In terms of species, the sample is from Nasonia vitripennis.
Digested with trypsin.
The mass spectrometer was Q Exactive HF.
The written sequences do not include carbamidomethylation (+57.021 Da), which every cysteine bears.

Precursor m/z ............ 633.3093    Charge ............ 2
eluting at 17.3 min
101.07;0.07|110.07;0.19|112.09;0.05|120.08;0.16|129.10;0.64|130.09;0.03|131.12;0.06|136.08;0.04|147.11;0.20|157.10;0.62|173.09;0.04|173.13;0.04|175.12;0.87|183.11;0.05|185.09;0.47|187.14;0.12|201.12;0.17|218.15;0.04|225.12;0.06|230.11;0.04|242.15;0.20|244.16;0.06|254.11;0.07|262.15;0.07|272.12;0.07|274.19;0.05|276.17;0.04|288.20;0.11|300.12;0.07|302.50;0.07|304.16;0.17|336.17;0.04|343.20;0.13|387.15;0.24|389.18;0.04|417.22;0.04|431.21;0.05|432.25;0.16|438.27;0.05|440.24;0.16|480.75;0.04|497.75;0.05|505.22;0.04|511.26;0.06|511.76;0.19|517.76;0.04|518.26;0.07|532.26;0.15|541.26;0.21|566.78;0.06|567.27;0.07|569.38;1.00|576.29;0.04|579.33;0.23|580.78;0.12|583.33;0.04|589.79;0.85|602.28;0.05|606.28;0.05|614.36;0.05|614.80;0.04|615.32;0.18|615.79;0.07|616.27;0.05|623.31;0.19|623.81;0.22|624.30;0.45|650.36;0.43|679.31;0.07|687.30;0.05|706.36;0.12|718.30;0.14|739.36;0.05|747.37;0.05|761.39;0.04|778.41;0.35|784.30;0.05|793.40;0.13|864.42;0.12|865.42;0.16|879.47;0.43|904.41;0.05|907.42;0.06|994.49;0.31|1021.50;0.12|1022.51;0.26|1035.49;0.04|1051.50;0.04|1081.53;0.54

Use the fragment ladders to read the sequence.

The precursor's neutral mass is 1264.604 Da, given m/z 633.3093 and charge 2+.

Series: y; read from: C-terminus; start: water plus a proton (19.018):
y1 175.12: +156.10 = R
y2 304.16: +129.04 = E
y3 432.25: +128.09 = K
y4 579.33: +147.08 = F
y5 650.36: +71.03 = A
y6 778.41: +128.05 = Q
y7 879.47: +101.06 = T
y8 994.49: +115.02 = D
y9 1081.53: +87.04 = S
Interval from the last y ion to the full peptide (MH+): 184.08 = possibly P + S (order not shown)

b series read N-terminus first; origin at a proton (1.007):
b2 185.09: +184.08 = possibly P + S (order not shown)
b3 272.12: +87.03 = S
b4 387.15: +115.03 = D
b ion 687.30: +300.15 = an unassigned stretch

Sequence with mass gaps: (184.08 Da)SDTQAFKER.

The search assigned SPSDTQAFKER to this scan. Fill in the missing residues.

184.08 Da is SP, whose residues add up to 184.085.
Total: 1264.605 Da calculated, 1264.604 Da from the precursor.

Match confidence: 99%
Ion assignments:
* 101.07 = imm(Q)
* 112.09 = imm(R-NH3)
* 120.08 = imm(F)
* 157.10 = a2
* 175.12 = y1
* 185.09 = b2
* 230.11 = internal TQ
* 254.11 = b3-H2O
* 272.12 = b3
* 300.12 = internal PSD
* 304.16 = y2
* 387.15 = b4
* 432.25 = y3
* 440.24 = y7^2
* 497.75 = y8^2
* 532.26 = y9-H2O^2
* 541.26 = y9^2
* 579.33 = y4
* 580.78 = y10-H2O^2
* 589.79 = y10^2
* 624.30 = prec-H2O^2
* 650.36 = y5
* 687.30 = b7
* 761.39 = y6-NH3
* 778.41 = y6
* 879.47 = y7
* 994.49 = y8
* 1081.53 = y9